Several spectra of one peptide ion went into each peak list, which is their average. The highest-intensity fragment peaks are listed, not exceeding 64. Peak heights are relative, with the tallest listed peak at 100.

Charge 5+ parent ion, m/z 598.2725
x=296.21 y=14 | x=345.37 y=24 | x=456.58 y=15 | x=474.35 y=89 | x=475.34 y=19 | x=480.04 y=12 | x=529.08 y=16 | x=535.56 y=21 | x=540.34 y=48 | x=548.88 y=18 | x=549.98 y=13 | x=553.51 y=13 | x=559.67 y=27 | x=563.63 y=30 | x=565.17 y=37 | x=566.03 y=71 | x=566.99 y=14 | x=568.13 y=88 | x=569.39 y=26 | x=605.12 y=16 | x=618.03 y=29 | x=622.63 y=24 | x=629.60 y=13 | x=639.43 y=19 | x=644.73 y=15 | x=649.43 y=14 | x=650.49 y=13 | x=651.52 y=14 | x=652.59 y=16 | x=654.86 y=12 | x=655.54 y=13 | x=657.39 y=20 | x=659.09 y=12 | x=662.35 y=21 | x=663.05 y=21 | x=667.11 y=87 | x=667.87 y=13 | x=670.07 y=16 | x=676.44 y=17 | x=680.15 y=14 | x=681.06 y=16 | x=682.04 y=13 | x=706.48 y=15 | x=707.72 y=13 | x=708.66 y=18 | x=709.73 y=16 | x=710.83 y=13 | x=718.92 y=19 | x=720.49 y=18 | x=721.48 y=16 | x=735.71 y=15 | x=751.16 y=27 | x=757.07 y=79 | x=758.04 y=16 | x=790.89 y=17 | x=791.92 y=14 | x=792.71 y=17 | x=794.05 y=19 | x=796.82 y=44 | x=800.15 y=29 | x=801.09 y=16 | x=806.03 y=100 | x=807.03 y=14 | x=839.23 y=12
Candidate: C[Carbamidomethyl]YC[Carbamidomethyl]MTDDKVDKTLEQHENFVEVAR
Match confidence: 98%
Modified residues: carbamidomethylation on C1 and carbamidomethylation on C3
Calculated mass: 2986.3259 Da
Intensity explained: 21%
Cleavages seen: 4 of 23
Fragment ions: 345.37 [y3], 474.35 [y4], 475.34 [y4+i], 720.49 [y6], 757.07 [b18^3], 806.03 [b19^3]

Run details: The material is from Plasmodium falciparum. Fragmentation technique: CID. Low-resolution MS/MS; allow 0.5 m/z on fragment masses.